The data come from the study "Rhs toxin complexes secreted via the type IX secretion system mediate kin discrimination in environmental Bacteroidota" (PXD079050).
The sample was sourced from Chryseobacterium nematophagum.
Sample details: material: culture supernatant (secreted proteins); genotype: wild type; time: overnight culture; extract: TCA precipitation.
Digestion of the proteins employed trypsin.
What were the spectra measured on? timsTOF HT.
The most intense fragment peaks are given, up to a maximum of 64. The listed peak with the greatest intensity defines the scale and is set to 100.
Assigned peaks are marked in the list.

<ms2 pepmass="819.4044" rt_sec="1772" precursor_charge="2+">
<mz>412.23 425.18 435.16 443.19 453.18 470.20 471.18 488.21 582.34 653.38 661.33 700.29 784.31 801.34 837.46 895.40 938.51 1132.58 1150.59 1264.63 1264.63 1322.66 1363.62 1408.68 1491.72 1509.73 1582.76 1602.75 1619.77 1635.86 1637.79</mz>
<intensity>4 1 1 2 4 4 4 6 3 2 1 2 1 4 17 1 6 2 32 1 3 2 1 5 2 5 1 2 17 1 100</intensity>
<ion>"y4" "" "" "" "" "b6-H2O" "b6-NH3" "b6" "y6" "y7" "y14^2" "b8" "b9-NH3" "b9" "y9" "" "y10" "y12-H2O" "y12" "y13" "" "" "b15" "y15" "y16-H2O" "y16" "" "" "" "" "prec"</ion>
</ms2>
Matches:
#1 GATSGNPDTPSAGIHGAK, almost certain
Modified residues: none
Theoretical neutral mass: 1636.7805 Da
Matched intensity: 85%
Cleavages seen: 11 of 17
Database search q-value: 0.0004
Source protein: Uncharacterized protein (D1632_15980, A0A3M7L8X8)
Protein's organism: Chryseobacterium nematophagum
Termini: one end was not made by the enzyme